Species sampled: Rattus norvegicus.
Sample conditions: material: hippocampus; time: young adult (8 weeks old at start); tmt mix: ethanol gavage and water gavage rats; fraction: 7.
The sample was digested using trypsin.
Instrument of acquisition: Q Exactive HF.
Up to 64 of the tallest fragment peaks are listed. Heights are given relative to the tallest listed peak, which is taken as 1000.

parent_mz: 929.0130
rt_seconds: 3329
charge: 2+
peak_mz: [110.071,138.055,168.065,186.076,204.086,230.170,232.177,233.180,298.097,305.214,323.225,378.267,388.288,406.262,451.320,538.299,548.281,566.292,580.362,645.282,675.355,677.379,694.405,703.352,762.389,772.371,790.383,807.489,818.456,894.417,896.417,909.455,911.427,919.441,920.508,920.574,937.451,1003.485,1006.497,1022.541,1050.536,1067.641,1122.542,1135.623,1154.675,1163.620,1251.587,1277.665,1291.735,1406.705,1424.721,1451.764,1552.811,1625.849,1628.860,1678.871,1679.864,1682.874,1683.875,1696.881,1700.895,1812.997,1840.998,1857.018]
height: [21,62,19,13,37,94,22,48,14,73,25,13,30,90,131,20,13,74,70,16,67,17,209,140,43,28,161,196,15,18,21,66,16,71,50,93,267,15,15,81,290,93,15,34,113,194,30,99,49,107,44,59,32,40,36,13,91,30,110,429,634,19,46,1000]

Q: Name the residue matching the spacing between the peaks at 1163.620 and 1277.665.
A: The gap comes to 114.045. The residue that fits is asparagine (N), residue mass 114.043.

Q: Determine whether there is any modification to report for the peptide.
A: Yes, the peptide has a TMTpro tag on the N-terminus, carbamidomethylation on C2 and a TMTpro tag on K10.

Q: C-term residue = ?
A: K (lysine).

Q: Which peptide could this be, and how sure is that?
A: [+304.2071]-TC[+57.0215]HSFIINEK[+304.2071]
Confidence: high

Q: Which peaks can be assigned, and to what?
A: 110.071: imm(H), 298.097: internal-C[+57.0215]H, 305.214: tag ion, 378.267: a1+, 406.262: b1+, 451.320: y1+, 538.299: a2+, 548.281: b2-H2O+, 566.292: b2+, 580.362: y2+, 675.355: a3+, 677.379: y3-NH3+, 694.405: y3+, 703.352: b3+, 762.389: a4+, 772.371: b4-H2O+, 790.383: b4+, 807.489: y4+, 909.455: a5+, 919.441: b5-H2O+, 920.508: prec-NH3++, 920.574: y5+, 937.451: b5+, 1022.541: a6+, 1050.536: b6+, 1067.641: y6+, 1135.623: a7+, 1154.675: y7+, 1163.620: b7+, 1277.665: b8+, 1291.735: y8+, 1406.705: b9+, 1451.764: y9+, 1857.018: prec+

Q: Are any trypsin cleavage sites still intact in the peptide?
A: There are none.

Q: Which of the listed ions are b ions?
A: b1, b2, b3, b4, b5, b6, b7, b8 and b9.

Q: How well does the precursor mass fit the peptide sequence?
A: Calc. m/z 929.0129, error +0.2 ppm.